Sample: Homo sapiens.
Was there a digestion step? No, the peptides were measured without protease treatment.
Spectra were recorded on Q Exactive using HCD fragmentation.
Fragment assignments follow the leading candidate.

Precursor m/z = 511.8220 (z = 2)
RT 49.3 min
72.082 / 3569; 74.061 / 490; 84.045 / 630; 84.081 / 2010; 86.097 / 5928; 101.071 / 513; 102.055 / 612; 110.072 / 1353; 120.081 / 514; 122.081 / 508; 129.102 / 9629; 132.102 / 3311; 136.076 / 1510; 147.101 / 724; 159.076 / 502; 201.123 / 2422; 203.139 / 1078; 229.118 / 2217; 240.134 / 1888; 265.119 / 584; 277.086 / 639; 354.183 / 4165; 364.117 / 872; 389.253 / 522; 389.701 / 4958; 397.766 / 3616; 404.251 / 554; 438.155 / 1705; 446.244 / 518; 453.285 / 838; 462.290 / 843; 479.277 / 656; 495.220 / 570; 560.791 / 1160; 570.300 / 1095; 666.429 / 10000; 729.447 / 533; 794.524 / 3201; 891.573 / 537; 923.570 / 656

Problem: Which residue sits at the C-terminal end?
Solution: Leucine or isoleucine (L/I)

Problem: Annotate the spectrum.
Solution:
y1 132.102
y2 203.139
y6 666.429
y7 794.524
y7++ 397.766
y8 923.570
y8++ 462.290
b2 229.118
y7-NH3++ 389.253
y8-H2O++ 453.285
a2 201.123
Imm-V 72.082
Imm-E-H2O 84.045
Imm-K-NH3 84.081
Imm-L/I 86.097
Imm-E 102.055

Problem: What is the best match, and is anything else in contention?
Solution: VEKPRPLAL, probability 0.99